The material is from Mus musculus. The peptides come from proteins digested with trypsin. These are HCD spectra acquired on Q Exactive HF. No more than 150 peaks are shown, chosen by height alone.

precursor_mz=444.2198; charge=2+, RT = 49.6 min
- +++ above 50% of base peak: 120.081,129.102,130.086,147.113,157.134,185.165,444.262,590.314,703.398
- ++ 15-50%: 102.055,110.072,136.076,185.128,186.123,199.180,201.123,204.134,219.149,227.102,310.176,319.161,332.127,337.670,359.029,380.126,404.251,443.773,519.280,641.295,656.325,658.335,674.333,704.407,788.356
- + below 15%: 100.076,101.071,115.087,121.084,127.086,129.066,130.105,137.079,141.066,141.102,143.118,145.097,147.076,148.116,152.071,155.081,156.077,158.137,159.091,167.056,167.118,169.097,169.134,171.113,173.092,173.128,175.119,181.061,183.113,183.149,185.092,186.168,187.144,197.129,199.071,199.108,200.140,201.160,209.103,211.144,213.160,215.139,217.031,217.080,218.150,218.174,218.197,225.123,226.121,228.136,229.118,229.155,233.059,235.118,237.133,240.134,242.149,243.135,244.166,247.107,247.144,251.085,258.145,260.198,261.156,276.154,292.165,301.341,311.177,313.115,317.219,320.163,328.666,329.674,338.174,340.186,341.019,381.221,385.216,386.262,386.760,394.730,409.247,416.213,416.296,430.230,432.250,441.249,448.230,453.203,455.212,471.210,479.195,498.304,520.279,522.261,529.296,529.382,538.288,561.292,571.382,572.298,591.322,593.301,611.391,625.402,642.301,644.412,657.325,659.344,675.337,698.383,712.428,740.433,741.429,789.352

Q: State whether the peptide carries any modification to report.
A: Negative.

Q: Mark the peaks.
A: 147.113 -> y1 +K, 310.176 -> y2 +Y, 409.247 -> y3 +V, 538.288 -> y4 +E, 641.295 -> y5 +C, 247.144 -> b2 +VF, 479.195 -> b4 +CE, 129.102 -> y1-H2O, 130.086 -> y1-NH3, 292.165 -> y2-H2O, 520.279 -> y4-H2O, 219.149 -> a2, 332.127 -> CEV internal, 380.126 -> FCE internal, 102.055 -> immonium E, 120.081 -> immonium F, 136.076 -> immonium Y, 121.084 -> immonium F iso1, 130.105 -> y1-H2O iso1, 137.079 -> immonium Y iso1, 148.116 -> y1 iso1, 311.177 -> y2 iso1, 642.301 -> y5 iso1

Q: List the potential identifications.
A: VFCEVYK
Chance of being right: 99%